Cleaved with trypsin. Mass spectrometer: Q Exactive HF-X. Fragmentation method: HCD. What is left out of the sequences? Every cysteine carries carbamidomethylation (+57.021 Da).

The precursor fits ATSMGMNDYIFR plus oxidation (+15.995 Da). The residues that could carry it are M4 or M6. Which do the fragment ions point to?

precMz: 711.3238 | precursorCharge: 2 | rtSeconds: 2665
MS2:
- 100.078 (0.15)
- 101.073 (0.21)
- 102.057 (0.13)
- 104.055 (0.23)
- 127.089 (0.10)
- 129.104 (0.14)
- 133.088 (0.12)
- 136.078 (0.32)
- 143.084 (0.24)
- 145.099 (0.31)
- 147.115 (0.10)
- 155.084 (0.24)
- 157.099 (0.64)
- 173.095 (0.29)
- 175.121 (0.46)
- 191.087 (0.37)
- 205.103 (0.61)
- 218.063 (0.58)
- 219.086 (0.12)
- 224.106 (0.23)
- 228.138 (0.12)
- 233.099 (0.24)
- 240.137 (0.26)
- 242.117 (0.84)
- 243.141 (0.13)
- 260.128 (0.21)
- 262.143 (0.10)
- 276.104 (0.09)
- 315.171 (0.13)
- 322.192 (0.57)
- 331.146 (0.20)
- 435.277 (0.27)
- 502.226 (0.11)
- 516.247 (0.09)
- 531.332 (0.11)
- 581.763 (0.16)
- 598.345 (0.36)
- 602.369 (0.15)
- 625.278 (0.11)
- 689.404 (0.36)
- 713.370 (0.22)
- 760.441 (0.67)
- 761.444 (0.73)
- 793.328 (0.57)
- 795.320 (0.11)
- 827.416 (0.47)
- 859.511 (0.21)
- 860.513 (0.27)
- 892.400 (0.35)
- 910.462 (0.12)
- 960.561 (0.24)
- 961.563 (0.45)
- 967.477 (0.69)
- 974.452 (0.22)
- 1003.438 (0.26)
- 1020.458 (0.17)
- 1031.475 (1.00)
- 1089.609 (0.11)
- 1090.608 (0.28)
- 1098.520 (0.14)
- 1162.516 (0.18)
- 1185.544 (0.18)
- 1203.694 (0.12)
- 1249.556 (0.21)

M6 accounts for y8 2+ at 516.247, y7 at 974.452 and y8 at 1031.475, which M4 cannot do. Modified at M6: ATSMGM[Oxidation]NDYIFR.

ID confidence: 99%
Labelled peaks: y1 175.121, y2 322.192, y3 435.277, y4 598.345, y5 713.370, y6 827.416, y7 974.452, y8 1031.475, y8 2+ 516.247, y9 1162.516, y9 2+ 581.763, y10 1249.556, y10 2+ 625.278, b2 173.095, b3 260.128, y8-CH4SO 967.477, y9-CH4SO 1098.520, y10-CH4SO 1185.544, b2-H2O 155.084, b3-H2O 242.117, a2 145.099, internal-SMG 276.104, M immonium 104.055, Y immonium 136.078